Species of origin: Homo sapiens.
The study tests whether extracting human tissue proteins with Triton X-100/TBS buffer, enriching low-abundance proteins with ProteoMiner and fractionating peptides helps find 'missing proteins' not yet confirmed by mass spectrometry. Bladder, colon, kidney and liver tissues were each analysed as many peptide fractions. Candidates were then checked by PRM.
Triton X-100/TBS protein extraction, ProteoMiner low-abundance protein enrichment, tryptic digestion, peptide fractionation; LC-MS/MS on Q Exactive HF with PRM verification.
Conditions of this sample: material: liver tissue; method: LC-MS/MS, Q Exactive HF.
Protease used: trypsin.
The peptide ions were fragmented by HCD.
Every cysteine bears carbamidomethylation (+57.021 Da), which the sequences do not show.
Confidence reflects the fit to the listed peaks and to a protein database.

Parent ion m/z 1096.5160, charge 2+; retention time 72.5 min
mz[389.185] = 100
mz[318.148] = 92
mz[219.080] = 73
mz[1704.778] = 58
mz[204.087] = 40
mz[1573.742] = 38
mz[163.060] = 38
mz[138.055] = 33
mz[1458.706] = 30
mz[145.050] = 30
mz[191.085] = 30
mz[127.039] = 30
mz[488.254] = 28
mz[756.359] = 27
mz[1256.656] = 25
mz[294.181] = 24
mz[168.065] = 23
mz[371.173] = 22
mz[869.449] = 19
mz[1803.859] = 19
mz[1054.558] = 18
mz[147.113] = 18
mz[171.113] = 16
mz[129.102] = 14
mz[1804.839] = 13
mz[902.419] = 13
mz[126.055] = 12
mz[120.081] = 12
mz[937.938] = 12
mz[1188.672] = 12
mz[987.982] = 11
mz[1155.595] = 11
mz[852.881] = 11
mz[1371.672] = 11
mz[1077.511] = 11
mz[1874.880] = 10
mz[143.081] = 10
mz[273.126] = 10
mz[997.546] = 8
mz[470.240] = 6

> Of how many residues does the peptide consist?
The peptide has 20 residues.

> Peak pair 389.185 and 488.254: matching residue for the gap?
A residue mass of 99.068, that of valine (V), matches the observed gap of 99.069.

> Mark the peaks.
y1 (147.113), y2 (294.181), y6 (756.359), y7 (869.449), y8 (997.546), y9 (1054.558), y10 (1155.595), y11 (1256.656), y12 (1371.672), y13 (1458.706), y14 (1573.742), y15 (1704.778), y15++ (852.881), y16 (1803.859), y16++ (902.419), y17 (1874.880), y17++ (937.938), b2 (219.080), b3 (318.148), b4 (389.185), b5 (488.254), y1-H2O (129.102), b4-H2O (371.173), b5-H2O (470.240), a2 (191.085), internal-VA (171.113), F immonium (120.081)

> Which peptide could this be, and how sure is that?
SMVAVMDSDTTGKLGFEEFK
ID confidence: firm, 99%

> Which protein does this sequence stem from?
Calpain small subunit 1 (CAPNS1, P04632), residues 146 to 165.